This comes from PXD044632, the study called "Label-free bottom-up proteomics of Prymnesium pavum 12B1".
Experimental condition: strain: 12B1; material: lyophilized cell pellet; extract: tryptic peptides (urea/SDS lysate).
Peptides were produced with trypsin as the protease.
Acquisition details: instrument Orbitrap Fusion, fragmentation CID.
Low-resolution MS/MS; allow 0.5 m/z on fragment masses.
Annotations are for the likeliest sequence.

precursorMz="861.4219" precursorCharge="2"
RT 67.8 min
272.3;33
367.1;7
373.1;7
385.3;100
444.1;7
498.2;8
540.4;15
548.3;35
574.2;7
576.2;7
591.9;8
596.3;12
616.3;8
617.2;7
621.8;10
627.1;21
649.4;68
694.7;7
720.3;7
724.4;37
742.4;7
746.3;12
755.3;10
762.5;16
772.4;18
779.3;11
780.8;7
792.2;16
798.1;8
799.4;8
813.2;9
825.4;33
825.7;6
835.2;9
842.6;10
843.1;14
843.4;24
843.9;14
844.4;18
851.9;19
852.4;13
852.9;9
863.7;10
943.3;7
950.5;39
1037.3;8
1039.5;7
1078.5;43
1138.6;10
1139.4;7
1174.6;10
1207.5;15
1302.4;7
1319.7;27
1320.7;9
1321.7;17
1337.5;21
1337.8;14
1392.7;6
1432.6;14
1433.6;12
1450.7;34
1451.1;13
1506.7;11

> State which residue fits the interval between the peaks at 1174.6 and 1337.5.
The peaks are 162.9 apart, matching tyrosine (Y) with residue mass 163.1.

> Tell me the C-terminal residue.
It is arginine (R).

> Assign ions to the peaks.
y2 272.3
y3 385.3
y4 548.3
y5 649.4
y6 762.5
y7 863.7
y8 950.5
y9 1078.5
y10 1207.5
y11 1321.7
y12 1392.7
y13 1506.7
b7 772.4
b11 1174.6
b12 1337.5
b13 1450.7
b5-NH3 498.2
b6-NH3 627.1
b7-NH3 755.3
b9-NH3 943.3
b12-H2O 1319.7
a4 373.1
a6 616.3
prec-H2O(2+) 852.4
b12-H2O+i 1320.7

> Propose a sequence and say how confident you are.
1. TNNANEQSTLTYLPR [99%]

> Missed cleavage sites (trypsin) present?
It has none.

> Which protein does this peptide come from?
Cyclic nucleotide-binding domain-containing protein (AB1Y20_019843, A0AB34JVM0), residues 192 to 206.

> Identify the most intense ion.
m/z 385.3 = y3; the last 3 residues (LPR), charge 1+.

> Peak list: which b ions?
b7, b11, b12 and b13.